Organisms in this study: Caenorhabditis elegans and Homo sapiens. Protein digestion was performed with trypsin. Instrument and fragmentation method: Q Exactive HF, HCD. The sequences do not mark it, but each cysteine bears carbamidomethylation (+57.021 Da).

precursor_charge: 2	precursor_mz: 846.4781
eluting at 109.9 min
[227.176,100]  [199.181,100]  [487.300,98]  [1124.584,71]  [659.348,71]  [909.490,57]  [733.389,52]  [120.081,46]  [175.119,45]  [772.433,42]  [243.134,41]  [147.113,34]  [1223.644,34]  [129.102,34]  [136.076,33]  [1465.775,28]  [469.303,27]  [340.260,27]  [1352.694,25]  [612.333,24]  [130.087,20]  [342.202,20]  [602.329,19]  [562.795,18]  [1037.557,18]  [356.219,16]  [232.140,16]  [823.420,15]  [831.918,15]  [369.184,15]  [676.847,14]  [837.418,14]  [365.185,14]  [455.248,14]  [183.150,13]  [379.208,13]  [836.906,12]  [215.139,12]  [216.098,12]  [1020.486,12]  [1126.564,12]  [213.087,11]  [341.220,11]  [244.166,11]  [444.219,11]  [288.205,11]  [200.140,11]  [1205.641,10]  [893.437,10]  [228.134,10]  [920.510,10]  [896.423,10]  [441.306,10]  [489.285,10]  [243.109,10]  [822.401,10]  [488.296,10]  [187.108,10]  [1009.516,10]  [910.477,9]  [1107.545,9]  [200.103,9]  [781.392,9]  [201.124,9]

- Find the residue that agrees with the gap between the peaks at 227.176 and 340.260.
  The residue mass of leucine or isoleucine (L/I) is 113.084, which matches the gap of 113.084.

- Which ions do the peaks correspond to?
  227.18 b2; 199.18 a2; 487.30 y4; 1124.58 y10; 659.35 y6; 909.49 y8; 733.39 y13++; 175.12 y1; 772.43 y7; 243.13 int. LE; 1223.64 y11; 1465.78 y13; 469.30 b4; 340.26 b3; 1352.69 y12; 612.33 y11++; 342.20 int. LEV; 602.33 y5; 562.80 y10++; 1037.56 y9; 356.22 int. ILE; 676.85 y12++; 455.25 y8++; 379.21 int. QHL; 215.14 int. LE-CO; 216.10 int. SQ; 1205.64 b11; 441.31 a4; 187.11 int. VS; 1107.55 y10-NH3

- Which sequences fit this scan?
  LILEVSQHLGDNVVR
ID confidence: near certain, 99%
Further peaks fit a co-eluting peptide: LISGEHMGALAM(+15.99)SEAQAGSDVVSMK (3+), giving 147.11 y1; 365.19 y3; 822.40 y8; 893.44 y9; 1009.52 b10